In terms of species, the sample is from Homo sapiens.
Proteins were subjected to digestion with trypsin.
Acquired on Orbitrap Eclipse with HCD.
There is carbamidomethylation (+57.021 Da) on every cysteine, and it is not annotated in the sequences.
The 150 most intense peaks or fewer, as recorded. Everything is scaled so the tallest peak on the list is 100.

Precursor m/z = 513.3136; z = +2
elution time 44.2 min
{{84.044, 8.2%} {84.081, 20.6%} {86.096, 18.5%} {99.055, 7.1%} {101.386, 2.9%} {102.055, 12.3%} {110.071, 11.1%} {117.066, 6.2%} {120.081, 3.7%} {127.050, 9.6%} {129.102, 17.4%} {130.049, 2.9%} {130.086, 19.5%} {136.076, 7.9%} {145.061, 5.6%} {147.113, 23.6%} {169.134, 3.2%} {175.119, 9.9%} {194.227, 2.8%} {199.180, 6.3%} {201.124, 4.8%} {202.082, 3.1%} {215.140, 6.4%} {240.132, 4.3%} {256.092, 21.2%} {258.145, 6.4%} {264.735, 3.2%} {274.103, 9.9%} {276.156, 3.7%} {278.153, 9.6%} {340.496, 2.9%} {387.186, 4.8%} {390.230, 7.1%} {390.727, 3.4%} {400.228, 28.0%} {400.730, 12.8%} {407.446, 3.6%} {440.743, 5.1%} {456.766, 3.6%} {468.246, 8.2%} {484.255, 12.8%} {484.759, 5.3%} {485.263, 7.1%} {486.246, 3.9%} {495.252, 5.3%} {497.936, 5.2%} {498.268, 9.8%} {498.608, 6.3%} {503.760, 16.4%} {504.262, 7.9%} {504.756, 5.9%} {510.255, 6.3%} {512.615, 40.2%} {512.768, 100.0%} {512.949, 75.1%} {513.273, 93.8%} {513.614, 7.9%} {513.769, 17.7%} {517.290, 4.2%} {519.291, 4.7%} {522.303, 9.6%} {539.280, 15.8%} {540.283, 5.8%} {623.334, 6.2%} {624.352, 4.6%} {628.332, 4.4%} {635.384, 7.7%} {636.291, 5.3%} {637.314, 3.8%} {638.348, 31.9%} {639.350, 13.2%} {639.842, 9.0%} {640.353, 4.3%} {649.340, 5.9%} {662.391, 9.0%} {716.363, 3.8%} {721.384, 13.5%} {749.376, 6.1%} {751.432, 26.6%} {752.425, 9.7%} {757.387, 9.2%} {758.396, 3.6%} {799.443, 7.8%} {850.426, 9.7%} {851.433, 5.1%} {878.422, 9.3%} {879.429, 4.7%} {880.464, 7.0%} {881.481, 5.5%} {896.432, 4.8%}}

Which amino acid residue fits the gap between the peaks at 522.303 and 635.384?
A difference of 113.081 is observed; it matches leucine or isoleucine (L/I), residue mass 113.084.

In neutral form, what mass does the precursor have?
1024.613 Da, found by subtracting 1.00728 from the m/z and multiplying the difference by 2.

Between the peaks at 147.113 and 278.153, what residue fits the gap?
The difference is 131.040, which corresponds to methionine (M), residue mass 131.040.

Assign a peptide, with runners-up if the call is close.
LLHGTLIMK, 0.99

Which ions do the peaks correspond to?
147.11 y1+, 278.15 y2+, 662.39 y6+, 799.44 y7+, 400.23 y7++, 456.77 y8++, 522.30 b5+, 635.38 b6+, 129.10 y1-H2O+, 130.09 y1-NH3+, 199.18 a2+, 84.08 immonium K-NH3, 86.10 immonium L/I, 110.07 immonium H, 400.73 y7++ isotope

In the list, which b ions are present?
b5 and b6.

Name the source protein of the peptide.
Integrator complex subunit 11 (INTS11, Q5TA45), residues 478 to 486.

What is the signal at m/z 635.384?
The peak at m/z 635.384 is the ion b6+, which here means the first 6 residues (LLHGTL), charge 1+.

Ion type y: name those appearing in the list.
y1, y2, y6, y7 and y8.